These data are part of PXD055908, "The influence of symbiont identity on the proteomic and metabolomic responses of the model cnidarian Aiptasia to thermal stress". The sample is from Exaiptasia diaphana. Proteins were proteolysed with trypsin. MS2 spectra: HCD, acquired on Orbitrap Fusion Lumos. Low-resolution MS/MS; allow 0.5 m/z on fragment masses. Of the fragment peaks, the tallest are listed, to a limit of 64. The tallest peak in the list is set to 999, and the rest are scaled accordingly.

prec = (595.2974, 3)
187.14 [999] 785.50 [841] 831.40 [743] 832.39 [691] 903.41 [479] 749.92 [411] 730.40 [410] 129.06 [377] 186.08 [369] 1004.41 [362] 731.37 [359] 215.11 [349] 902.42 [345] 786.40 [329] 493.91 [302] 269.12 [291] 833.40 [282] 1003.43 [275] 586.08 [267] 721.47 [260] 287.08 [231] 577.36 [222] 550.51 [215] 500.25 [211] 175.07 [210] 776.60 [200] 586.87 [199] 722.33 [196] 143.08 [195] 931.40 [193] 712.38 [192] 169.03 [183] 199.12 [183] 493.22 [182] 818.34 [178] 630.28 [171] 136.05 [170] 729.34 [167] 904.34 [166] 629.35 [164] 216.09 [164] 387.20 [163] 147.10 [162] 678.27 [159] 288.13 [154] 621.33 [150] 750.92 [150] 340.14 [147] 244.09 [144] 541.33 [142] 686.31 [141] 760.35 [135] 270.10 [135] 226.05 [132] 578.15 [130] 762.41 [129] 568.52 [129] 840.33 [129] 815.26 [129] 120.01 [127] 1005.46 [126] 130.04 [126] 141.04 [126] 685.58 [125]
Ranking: {"DVAGAEALLEHHQEHK": "confident, 99%"}
Mods: none
Molecular formula: C76H118N24O26
Calculated mass: 1782.8649 Da
Error: +3.1 ppm
Explained intensity: 28%
Bond coverage: 10 of 15
Protein match: Spectrin alpha chain (A0A913XIN2)
Order taken from the database: D1-V2, A5-E6, Q13-H15
Peaks accounted for: 147.10 is y1, 541.33 is y4, 678.27 is y5, 815.26 is y6, 586.08 is y9++, 621.33 is y10++, 721.47 is y12++, 749.92 is y13++, 785.50 is y14++, 215.11 is b2, 840.33 is b9, 129.06 is y1-H2O, 187.14 is a2, 686.31 is b13++ or y11++